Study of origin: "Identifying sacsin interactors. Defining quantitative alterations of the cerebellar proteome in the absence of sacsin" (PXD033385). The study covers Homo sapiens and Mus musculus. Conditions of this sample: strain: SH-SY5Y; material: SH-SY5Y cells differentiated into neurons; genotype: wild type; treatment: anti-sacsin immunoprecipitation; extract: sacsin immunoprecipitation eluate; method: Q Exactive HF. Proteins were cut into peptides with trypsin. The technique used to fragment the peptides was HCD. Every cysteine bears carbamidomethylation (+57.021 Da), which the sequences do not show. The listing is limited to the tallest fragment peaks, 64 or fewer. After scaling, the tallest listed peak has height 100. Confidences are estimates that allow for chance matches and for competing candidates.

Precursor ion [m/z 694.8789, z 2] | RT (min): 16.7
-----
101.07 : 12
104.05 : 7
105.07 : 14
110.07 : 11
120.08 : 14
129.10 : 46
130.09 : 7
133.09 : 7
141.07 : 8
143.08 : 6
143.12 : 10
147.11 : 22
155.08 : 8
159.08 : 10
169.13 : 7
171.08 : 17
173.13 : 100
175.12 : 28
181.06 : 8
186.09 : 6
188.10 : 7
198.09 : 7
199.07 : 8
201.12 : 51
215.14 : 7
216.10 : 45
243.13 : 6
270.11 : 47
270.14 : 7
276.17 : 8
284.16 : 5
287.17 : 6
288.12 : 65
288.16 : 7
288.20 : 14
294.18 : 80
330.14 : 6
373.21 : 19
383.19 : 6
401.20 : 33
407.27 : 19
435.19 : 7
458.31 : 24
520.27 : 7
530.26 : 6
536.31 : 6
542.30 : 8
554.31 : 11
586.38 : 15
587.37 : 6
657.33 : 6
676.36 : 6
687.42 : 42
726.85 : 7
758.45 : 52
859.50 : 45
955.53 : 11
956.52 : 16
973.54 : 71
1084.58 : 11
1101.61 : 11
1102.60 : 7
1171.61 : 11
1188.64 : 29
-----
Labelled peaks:
ion	m/z
imm. Q	101.07
a2+	173.13
y1+	175.12
int QG	186.09
int SQ-CO	188.10
int SQ-H2O	198.09
b2+	201.12
int SQ	216.10
b3-H2O+	270.14
b3+	288.16
y2+	288.20
int SQN	330.14
y4+	458.31
b5+	530.26
y10-H2O++	542.30
y6+	687.42
y7+	758.45
y8+	859.50
y9-H2O+	955.53
y9-NH3+	956.52
y9+	973.54
y10-NH3+	1084.58
y10+	1101.61
y11-NH3+	1171.61
y11+	1188.64
Ranking:
1. SLSQNTATQGLLR, 99%
Chemical formula: C57H101N19O21
Monoisotopic mass: 1387.7419 Da
Explained intensity: 51%
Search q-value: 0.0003
Observed mass: 1387.743 Da